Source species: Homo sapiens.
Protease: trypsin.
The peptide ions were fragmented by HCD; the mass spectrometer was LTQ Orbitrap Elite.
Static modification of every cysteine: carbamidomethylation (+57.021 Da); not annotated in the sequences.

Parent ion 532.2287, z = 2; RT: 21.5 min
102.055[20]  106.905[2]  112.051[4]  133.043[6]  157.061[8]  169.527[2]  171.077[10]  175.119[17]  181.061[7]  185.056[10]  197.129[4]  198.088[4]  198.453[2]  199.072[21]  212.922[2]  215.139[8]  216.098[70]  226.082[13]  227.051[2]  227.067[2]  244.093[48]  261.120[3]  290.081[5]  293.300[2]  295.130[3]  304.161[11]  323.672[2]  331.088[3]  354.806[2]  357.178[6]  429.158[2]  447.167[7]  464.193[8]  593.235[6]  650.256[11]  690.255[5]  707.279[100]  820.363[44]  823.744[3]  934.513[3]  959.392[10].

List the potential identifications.
NEIGGECER
Certainty: 99%

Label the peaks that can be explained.
imm E 102.055, imm C(cam) 133.043, y1 175.119, a2 216.098, b2-H2O 226.082, b2-NH3 227.067, b2 244.093, internal EC 290.081, y2 304.161, b3 357.178, y3-NH3 447.167, y3 464.193, y4 593.235, y5 650.256, y6-NH3 690.255, y6 707.279, y7 820.363

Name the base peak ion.
Peak at m/z 707.279, assigned y6: the last 6 residues (GGECER), charge 1+.

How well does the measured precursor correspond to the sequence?
The calculated m/z comes out at 532.2273, for an error of +2.7 ppm.

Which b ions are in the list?
b2 and b3.